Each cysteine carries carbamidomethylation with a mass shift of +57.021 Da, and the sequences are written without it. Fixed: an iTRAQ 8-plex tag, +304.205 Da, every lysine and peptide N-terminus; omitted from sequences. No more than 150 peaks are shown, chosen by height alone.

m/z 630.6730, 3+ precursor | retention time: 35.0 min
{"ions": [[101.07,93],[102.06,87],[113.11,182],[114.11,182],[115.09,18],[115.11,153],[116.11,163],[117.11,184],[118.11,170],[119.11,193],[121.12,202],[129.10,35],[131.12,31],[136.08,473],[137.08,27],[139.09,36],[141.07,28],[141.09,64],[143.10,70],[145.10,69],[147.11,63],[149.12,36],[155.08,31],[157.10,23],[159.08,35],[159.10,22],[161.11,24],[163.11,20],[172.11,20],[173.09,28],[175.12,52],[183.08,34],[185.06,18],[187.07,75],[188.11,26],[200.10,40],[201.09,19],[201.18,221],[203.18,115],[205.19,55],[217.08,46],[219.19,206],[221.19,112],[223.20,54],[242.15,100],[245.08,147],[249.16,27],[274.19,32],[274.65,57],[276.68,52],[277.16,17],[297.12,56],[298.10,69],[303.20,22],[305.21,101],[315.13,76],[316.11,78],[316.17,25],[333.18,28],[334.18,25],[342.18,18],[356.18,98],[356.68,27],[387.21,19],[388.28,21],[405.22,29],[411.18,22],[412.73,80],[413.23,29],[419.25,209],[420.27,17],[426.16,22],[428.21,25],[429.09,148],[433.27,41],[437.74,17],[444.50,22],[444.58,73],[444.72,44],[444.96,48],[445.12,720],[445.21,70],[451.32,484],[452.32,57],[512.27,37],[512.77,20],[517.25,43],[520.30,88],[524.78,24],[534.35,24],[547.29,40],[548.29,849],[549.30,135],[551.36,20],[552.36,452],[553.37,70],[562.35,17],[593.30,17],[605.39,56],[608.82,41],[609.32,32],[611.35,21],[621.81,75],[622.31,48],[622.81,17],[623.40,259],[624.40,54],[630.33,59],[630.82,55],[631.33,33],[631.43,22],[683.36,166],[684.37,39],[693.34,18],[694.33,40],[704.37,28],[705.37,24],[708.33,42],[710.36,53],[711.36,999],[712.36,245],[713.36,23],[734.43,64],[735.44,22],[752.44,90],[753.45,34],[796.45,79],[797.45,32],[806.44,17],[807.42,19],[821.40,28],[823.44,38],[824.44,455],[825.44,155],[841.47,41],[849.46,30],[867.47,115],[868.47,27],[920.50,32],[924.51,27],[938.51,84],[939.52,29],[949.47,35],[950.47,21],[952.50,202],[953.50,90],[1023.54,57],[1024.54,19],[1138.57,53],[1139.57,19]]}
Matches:
1) NEYLQADEATK (0.99)
Error: -1.1 ppm; Backbone bonds with an ion: 10 of 10; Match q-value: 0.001; Neutral mass: 1888.997 Da
Ions assigned:
y1: 451.32
y2: 552.36
y2++: 276.68
y3: 623.40
y4: 752.44
y5: 867.47
y6: 938.51
b1: 419.25
b2: 548.29
b3: 711.36
b4: 824.44
b5: 952.50
b6: 1023.54
b7: 1138.57
y2-H2O: 534.35
y3-H2O: 605.39
y3-H2O++: 303.20
y4-H2O: 734.43
y5-H2O: 849.46
y6-H2O: 920.50
y7-H2O++: 524.78
b3-NH3: 694.33
b4-H2O: 806.44
b4-NH3: 807.42
a2: 520.30
a3: 683.36
a4: 796.45
a5: 924.51
internal AT-H2O: 155.08
internal AD-CO: 159.08
internal QA-CO: 172.11
internal AT: 173.09
internal EA-H2O: 183.08
internal AD: 187.07
internal QA: 200.10
internal EA: 201.09
internal DE-CO: 217.08
internal LQ: 242.15
internal DE: 245.08
internal YL-CO: 249.16
internal YL: 277.16
internal ADE-H2O: 298.10
internal QAD: 315.13
internal ADE: 316.11
internal YLQ: 405.22
internal LQAD: 428.21
imm Q: 101.07
imm E: 102.06
imm Y: 136.08
tag ion: 305.21
reporter: 113.11
reporter: 114.11
reporter: 115.11
reporter: 116.11
reporter: 117.11
reporter: 118.11
reporter: 119.11
reporter: 121.12
imm Y iso1: 137.08
y1 iso1: 452.32
b2 iso1: 549.30
y2 iso1: 553.37
y3 iso1: 624.40
a3 iso1: 684.37
b3 iso1: 712.36
b3 iso2: 713.36
y4-H2O iso1: 735.44
y4 iso1: 753.45
a4 iso1: 797.45
b4 iso1: 825.44
y5 iso1: 868.47
y6 iso1: 939.52
b5 iso1: 953.50
b6 iso1: 1024.54
b7 iso1: 1139.57

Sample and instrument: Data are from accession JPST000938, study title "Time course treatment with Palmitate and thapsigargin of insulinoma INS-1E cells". The sample originates from Rattus rattus. Experimental condition: material: INS-1E insulinoma cells; strain: INS-1E. Proteolysis: trypsin. Fragmentation: HCD; instrument: LTQ Orbitrap Velos.